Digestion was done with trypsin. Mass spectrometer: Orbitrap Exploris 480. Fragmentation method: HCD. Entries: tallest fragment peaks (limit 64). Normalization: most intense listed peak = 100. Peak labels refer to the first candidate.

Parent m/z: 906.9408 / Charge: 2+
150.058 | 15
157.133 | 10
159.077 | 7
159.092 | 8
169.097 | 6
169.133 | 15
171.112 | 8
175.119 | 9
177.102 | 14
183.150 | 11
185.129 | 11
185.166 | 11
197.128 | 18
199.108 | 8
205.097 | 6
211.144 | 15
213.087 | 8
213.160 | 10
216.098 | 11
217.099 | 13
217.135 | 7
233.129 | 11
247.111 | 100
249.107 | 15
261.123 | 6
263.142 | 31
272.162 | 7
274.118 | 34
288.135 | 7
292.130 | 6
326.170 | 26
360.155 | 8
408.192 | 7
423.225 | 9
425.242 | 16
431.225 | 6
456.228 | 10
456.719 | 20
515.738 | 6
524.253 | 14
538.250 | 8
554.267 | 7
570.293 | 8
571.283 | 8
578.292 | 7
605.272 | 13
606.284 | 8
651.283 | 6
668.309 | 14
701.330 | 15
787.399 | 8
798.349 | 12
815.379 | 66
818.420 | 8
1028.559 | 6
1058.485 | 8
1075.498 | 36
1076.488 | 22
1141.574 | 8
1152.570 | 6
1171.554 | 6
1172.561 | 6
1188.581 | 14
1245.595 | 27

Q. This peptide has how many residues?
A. Its length is 16 residues.

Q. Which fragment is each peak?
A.
y1 150.058
y2 263.142
b3 360.155
b5 570.293
b6 701.330
b7 815.379
b9 1075.498
b10 1188.581
b11 1245.595
b7-NH3 798.349
b10-NH3 1171.554
a2 217.135
int(SAL) 272.162
int(GFS-H2O) 274.118
int(GFS) 292.130
int(DPL) 326.170
int(PDPL) 423.225
int(PYLG) 431.225
int(PLMN) 456.228
int(PDPLM) 554.267
int(PDPLMN) 668.309
b10-NH3 iso1 1172.561

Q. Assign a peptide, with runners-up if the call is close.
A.
1. FPDPLMNPYLGFSALM, probability 98%